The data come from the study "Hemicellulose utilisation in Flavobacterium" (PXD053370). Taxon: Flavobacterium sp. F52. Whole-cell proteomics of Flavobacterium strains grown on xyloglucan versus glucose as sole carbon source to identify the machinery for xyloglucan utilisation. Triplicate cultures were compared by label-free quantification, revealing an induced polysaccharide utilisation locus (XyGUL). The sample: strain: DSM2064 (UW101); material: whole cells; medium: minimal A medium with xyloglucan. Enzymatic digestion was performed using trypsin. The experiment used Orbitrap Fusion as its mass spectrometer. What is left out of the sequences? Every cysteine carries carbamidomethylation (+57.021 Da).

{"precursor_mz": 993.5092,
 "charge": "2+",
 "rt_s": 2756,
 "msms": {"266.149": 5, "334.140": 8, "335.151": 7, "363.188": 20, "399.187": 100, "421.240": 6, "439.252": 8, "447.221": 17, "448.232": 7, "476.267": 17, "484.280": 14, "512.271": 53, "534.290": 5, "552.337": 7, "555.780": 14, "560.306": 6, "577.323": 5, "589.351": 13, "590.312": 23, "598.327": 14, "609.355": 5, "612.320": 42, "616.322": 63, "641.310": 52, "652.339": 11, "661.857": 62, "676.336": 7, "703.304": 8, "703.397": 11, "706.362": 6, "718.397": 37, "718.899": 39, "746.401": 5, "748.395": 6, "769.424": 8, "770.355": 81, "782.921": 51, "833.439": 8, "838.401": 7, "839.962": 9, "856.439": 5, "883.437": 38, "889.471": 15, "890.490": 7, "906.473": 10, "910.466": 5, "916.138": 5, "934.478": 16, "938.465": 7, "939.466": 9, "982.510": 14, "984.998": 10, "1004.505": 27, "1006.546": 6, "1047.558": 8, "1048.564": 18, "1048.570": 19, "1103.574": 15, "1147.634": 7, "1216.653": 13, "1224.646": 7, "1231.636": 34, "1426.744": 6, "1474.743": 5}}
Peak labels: 363.19 [y3], 476.27 [y4], 589.35 [y5], 703.40 [y6], 889.47 [y7], 1004.51 [y8], 1103.57 [y9], 1216.65 [y10], 1474.74 [y12], 399.19 [b4], 512.27 [b5], 641.31 [b6], 770.36 [b7], 883.44 [b8], 982.51 [b9], 266.15 [b3-H2O], 985.00 [p-NH3^2+]
Hits:
* (+26.02)-VSADLEELVDWNLIESK [90%]
PTMs: an acetaldehyde adduct on the N-terminus; Theoretical neutral mass: 1984.9993 Da; Precursor mass error: +2.3 ppm; Explained intensity: 42%; Bonds covered: 11 of 16